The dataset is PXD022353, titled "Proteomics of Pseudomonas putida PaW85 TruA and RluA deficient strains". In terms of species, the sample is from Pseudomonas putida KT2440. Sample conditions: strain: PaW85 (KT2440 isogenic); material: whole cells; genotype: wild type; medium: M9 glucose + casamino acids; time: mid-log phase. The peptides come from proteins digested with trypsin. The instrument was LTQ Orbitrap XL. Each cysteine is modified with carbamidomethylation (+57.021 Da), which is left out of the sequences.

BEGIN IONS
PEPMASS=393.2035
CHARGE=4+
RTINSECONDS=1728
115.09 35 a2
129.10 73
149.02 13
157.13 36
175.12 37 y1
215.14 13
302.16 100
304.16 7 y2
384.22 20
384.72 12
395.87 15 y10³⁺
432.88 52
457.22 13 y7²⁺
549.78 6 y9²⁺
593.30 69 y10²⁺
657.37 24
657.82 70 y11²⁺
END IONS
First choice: AAIESGKVHCRGER
Estimated probability: 90%
Modified residues: only the fixed ones | Monoisotopic mass: 1568.7842 Da | Intensity explained: 42% | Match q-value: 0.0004 | Protein match: Heat shock protein 15 (hslR, Q88R83) | Location: 31-44 | Organism: Pseudomonas putida | Measured neutral mass: 1568.785 Da